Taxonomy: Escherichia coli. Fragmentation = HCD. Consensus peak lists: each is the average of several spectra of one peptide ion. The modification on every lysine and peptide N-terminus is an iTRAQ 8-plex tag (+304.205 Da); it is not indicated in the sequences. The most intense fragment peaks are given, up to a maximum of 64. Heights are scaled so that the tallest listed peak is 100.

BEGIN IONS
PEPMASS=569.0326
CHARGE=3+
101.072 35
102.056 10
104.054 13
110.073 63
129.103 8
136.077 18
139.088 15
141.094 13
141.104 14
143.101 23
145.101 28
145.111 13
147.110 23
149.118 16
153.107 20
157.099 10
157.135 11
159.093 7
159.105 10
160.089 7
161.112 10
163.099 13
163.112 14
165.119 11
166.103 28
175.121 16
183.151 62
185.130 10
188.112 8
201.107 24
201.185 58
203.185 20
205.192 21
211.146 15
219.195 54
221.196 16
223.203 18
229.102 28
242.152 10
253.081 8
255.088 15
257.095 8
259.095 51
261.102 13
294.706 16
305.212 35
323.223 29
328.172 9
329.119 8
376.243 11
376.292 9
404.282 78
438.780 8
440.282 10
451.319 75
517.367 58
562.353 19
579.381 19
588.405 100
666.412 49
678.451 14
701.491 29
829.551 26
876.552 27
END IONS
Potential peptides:
  VIALQPISQK, 0.99
PTMs: only the fixed ones
Share of listed intensity explained: 38%
Source protein: 7-carboxy-7-deazaguanine synthase (queE, P64554)
Location: 185-194
Order not fixed by the main ion series: P6-I7
What each peak is: 588.41 is b3, 404.28 is b1, 451.32 is y1, 517.37 is b2, 666.41 is y3, 101.07 is immonium Q, 305.21 is whole tag, 701.49 is b4, 876.55 is y5, 829.55 is b5, 579.38 is y2, 562.35 is y2-NH3, 376.29 is a1, 438.78 is y5++